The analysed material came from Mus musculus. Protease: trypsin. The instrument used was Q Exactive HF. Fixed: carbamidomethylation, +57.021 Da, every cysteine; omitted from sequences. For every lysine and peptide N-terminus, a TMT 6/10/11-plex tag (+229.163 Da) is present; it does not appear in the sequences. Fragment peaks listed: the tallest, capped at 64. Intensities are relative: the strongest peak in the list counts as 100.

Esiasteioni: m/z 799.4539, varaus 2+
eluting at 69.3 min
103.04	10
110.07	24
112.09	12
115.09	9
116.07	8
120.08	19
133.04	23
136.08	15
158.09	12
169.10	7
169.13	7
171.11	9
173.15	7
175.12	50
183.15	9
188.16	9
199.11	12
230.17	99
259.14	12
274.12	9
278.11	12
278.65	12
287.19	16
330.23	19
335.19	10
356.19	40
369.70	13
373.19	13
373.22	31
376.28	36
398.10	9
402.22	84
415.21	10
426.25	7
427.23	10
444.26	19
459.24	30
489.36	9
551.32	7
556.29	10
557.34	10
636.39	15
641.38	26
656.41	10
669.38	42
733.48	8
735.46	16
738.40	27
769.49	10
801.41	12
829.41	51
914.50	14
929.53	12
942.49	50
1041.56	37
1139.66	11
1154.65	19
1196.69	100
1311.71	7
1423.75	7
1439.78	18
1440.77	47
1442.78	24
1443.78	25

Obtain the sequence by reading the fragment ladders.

Precursor (2+) at m/z 799.4539: neutral mass 1596.893 Da.

y ions, from the C-terminus, starting at water plus a proton (19.018):
y1 175.12: +156.10 = R
y3 373.22: +198.10 = possibly P + T (order not shown)
y4 444.26: +71.04 = A
y5 557.34: +113.08 = L/I
y6 656.41: +99.07 = V
y7 769.49: +113.08 = L/I
y8 929.53: +160.04 = C(+57.02)
y10 1139.66: +210.13 = possibly L/I + P (order not shown)
y11 1196.69: +57.03 = G
y12 1311.71: +115.02 = D
From the last y ion to the whole peptide (MH+): 286.19 = G with the terminal +229.16

b ladder (N-terminus first), start = proton (1.007):
b1 287.19: +286.18 = G with the terminal +229.16
b2 402.22: +115.03 = D
b3 459.24: +57.02 = G
b4 556.29: +97.05 = P
b5 669.38: +113.09 = L/I
b6 829.41: +160.03 = C(+57.02)
b7 942.49: +113.08 = L/I
b8 1041.56: +99.07 = V
b9 1154.65: +113.09 = L/I

That gives GDGPLCLVLA[gap 198.10]R; these steps do not settle the rest. L = Leu or Ile.

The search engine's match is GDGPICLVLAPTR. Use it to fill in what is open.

Gap 198.10 -> PT (198.100)
Total: 1596.886 Da calculated, 1596.893 Da from the precursor.

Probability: 0.99
Peak assignments: y1 (175.12) | y3 (373.22) | y4 (444.26) | y5 (557.34) | y6 (656.41) | y7 (769.49) | y8 (929.53) | y10 (1139.66) | y11 (1196.69) | y12 (1311.71) | b1 (287.19) | b2 (402.22) | b3 (459.24) | b4 (556.29) | b5 (669.38) | b6 (829.41) | b7 (942.49) | b8 (1041.56) | b9 (1154.65) | y1-NH3 (158.09) | y2-NH3 (259.14) | y3-NH3 (356.19) | y4-H2O (426.25) | y4-NH3 (427.23) | a5 (641.38) | a6 (801.41) | a7 (914.50) | int AP (169.10) | int PT-CO (171.11) | int PT (199.11) | int IC (274.12) | int CLV (373.19) | Imm-R-NH3 (112.09) | Imm-C(cam) (133.04) | tag ion (230.17)